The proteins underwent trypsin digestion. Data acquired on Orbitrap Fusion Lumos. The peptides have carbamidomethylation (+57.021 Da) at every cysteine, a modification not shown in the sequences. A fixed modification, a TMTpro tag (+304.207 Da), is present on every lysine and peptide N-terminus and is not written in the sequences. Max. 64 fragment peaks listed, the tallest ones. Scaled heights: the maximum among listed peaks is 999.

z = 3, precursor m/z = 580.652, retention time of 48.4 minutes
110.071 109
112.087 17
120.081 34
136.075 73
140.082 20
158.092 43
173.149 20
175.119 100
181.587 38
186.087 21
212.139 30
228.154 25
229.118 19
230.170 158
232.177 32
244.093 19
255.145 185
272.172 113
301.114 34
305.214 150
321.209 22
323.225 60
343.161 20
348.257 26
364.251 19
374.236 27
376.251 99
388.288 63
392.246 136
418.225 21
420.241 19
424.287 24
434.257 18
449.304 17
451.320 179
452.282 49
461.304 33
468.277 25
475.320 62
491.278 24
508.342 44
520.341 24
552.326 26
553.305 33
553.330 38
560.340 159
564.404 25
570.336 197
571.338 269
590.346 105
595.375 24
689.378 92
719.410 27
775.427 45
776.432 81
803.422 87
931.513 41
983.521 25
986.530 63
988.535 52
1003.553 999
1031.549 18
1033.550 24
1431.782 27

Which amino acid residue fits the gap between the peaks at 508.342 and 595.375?
Observed difference: 87.033. Matching residue: serine (S). Residue mass: 87.032.

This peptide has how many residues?
It contains 11 residues.

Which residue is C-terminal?
Lysine (K).

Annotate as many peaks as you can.
451.320 → y(1) +K
508.342 → y(2) +G
595.375 → y(3) +S
392.246 → b(1) +S
560.340 → b(3) +PA
689.378 → b(4) +E
803.422 → b(5) +N
1033.550 → y(7)-H2O
364.251 → a(1)
461.304 → a(2)
775.427 → a(5)
305.214 → tag ion

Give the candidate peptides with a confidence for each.
SPAENIDNSGK
Est. probability: 0.99

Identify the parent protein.
Ankycorbin (Rai14, Q9EP71), residues 110 to 120.

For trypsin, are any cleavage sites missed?
Missed sites: 0.

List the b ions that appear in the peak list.
b1, b3, b4 and b5.

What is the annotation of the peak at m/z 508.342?
Peak at m/z 508.342, assigned y(2): the last 2 residues (GK), charge 1+.